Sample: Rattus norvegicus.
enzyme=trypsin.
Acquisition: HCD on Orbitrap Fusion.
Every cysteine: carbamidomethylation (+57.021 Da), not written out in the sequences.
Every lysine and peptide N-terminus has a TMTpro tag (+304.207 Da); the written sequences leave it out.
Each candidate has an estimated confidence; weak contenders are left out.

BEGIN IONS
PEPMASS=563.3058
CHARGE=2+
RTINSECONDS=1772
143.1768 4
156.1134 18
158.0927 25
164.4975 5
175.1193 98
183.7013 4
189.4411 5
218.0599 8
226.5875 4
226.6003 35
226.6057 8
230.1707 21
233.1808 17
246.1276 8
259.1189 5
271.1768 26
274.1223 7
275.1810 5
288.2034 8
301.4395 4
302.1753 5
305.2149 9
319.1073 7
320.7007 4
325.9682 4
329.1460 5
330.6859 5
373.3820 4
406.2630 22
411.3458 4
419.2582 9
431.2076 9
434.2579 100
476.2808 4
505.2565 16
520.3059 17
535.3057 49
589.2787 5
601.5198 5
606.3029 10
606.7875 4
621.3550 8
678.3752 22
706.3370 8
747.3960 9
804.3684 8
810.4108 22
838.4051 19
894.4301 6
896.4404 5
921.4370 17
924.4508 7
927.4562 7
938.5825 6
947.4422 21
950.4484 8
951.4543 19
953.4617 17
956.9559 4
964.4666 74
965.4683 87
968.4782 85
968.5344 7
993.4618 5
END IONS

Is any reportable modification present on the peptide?
Negative.

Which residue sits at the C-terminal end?
Arginine, R.

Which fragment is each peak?
158.0927 = y1-NH3, 175.1193 = y1, 271.1768 = y2-NH3, 288.2034 = y2, 305.2149 = tag ion, 319.1073 = internal TGC, 419.2582 = b1, 431.2076 = y3-NH3, 505.2565 = y4, 520.3059 = b2, 589.2787 = y5-NH3, 606.3029 = y5, 621.3550 = b3, 678.3752 = b4, 810.4108 = a5, 838.4051 = b5

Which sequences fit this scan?
NTTGCLR (95%)

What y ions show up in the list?
y1, y2, y4 and y5.